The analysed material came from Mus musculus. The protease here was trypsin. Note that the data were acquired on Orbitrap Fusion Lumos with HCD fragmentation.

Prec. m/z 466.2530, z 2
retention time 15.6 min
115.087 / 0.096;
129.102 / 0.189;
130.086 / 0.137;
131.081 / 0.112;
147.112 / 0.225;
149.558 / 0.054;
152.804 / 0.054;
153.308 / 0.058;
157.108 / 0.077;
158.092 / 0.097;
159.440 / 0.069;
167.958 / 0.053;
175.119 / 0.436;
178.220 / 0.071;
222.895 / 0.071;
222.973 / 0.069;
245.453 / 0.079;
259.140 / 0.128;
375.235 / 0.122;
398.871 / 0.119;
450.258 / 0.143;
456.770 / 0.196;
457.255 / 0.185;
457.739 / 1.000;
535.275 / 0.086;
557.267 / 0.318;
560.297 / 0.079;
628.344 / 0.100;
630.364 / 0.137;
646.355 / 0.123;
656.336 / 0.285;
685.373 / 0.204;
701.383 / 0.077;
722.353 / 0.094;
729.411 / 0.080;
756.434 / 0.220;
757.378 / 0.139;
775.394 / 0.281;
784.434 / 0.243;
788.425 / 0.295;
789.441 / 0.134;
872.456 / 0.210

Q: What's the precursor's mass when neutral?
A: 930.491 Da; that is (m/z − 1.00728) times 2.

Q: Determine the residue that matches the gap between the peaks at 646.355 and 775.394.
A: Difference 129.039, in line with glutamate (E) (residue mass 129.043).

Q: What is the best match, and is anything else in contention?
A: REAAEVTR
Conf.: near certain, 98%

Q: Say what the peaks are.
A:
p-NH3(2+)	457.74
y1	175.12
b5	557.27
b6	656.34
y7	775.39
b7	757.38
y2-NH3	259.14
y6	646.36
y3	375.24
y6-H2O	628.34
y1-NH3	158.09
y1-H2O	157.11

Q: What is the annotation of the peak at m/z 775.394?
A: The peak at m/z 775.394 is the ion y7, which here means the last 7 residues (EAAEVTR), charge 1+.